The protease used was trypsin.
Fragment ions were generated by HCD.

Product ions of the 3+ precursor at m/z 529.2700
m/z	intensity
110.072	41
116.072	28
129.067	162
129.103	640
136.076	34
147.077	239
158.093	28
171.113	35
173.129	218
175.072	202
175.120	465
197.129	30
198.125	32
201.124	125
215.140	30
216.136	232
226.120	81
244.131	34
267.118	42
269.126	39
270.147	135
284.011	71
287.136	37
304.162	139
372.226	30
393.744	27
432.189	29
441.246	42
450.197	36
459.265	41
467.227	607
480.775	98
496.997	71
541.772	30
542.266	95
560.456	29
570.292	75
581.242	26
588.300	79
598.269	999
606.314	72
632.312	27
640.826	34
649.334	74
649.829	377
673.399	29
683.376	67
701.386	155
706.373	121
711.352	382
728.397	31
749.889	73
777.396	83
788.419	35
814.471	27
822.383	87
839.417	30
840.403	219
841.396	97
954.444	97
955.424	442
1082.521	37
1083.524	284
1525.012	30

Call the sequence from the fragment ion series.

The precursor ion (m/z 529.2700, charge 3+) has a neutral mass of 1584.788 Da.

y series, C-terminal end first, starting from the mass of water plus a proton (19.018):
y1 175.120: +156.102 = R
y2 304.162: +129.042 = E
y3 467.227: +163.065 = Y
y4 598.269: +131.042 = M
y5 711.352: +113.083 = L/I
y6 840.403: +129.051 = perhaps E
y7 955.424: +115.021 = D
y8 1083.524: +128.100 = K
Delta mass, final y ion to intact peptide (MH+): 502.27 = a gap (residues unknown)

So far the sequence reads [gap 502.27]KD[gap 129.051]LMYER, with masses in place of the unread parts. L stands for leucine or isoleucine, which have the same mass.

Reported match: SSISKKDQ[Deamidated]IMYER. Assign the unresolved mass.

502.27 = SSISK (calculated 502.275)
129.051 = Q[Deamidated] (calculated 129.043)
Its calculated mass is 1584.782 Da, and the precursor gives 1584.788.

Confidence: almost certain, 99%
Peak annotations: 175.120 [y(1)]; 304.162 [y(2)]; 467.227 [y(3)]; 598.269 [y(4)]; 711.352 [y(5)]; 840.403 [y(6)]; 955.424 [y(7)]; 1083.524 [y(8)]; 542.266 [y(8) 2+]; 606.314 [y(9) 2+]; 649.829 [y(10) 2+]; 706.373 [y(11) 2+]; 749.889 [y(12) 2+]; 175.072 [b(2)]; 158.093 [y(1)-NH3]; 287.136 [y(2)-NH3]; 450.197 [y(3)-NH3]; 581.242 [y(4)-NH3]; 822.383 [y(6)-H2O]; 640.826 [y(10)-H2O 2+]; 270.147 [b(3)-H2O]; 728.397 [b(7)-H2O]; 147.077 [a(2)]; 173.129 [SI-CO internal]; 198.125 [SK-H2O internal]; 201.124 [SI internal]; 216.136 [SK internal]; 244.131 [KD internal]; 372.226 [KKD internal]; 136.076 [Y immonium]